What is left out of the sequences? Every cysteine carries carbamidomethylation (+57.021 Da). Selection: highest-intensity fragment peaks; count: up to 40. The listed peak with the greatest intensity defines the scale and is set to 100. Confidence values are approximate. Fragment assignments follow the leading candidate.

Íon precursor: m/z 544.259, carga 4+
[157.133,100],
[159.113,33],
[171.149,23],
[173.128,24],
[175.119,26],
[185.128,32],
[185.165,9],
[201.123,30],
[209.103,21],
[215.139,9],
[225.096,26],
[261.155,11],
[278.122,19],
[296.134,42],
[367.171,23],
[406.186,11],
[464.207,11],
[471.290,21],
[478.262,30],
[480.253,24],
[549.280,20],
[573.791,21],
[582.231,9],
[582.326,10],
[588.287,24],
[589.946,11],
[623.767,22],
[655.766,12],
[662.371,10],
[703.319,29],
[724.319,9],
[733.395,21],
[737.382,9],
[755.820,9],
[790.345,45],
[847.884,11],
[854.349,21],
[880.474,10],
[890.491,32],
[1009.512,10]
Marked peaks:
mz,ion
175.119,y1
406.186,y3
854.349,y7
582.231,y10²⁺
655.766,y11²⁺
755.820,y13²⁺
847.884,y15²⁺
185.128,b2
480.253,b5
703.319,y6-CH4SO
790.345,y7-CH4SO
623.767,y11-CH4SO²⁺
733.395,b8-H2O
157.133,a2
278.122,int(ASH-H2O)
296.134,int(ASH)
367.171,int(ASHA)
Ranked matches:
1. ALASHALSIFGDHSDVM(ox)ACR (confidence 0.90)
Formula: C91H144N28O30S2
Bond coverage: 8 of 19
Neutral mass: 2173.007 Da
Order not fixed by the main ion series: A1-L2, A3-H5, A6-L7, S8-I9, G11-H13, S14-M17, A18-C19

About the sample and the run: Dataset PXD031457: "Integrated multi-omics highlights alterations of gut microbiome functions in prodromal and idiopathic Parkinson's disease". Experimental condition: organism: human gut metagenome; material: feces. Cleavage enzyme: trypsin. Instrument for these spectra: Q Exactive HF.